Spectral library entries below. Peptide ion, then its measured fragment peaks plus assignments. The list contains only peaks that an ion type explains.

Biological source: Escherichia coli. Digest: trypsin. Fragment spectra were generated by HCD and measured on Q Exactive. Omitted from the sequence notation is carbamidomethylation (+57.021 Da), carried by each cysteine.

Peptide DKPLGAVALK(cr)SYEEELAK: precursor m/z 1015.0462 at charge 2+
(129.102 100) [y1-H2O]
(130.086 20) [y1-NH3]
(136.076 23) [imm Y]
(147.113 41) [y1]
(183.149 54) [internal-PL-CO]
(211.144 34) [internal-PL]
(218.150 45) [y2]
(226.119 48) [b2-H2O]
(244.129 24) [b2]
(259.093 24) [internal-EE]
(268.166 36) [internal-PLG]
(331.234 28) [y3]
(339.203 79) [internal-PLGA]
(438.272 53) [internal-PLGAV]
(454.269 19) [b4]
(460.277 22) [y4]
(509.309 37) [internal-PLGAVA]
(582.325 20) [b6]
(589.321 22) [y5]
(681.395 32) [b7]
(752.434 17) [b8]
(881.428 19) [y7]
(893.487 48) [y16++]
(968.457 67) [y8]
(1061.641 17) [b10]
(1164.580 53) [y9]
(1277.664 42) [y10]
(1348.701 78) [y11]
(1447.770 34) [y12]
(1575.833 40) [y14]
(1785.956 17) [y16]
Estimated confidence: 99%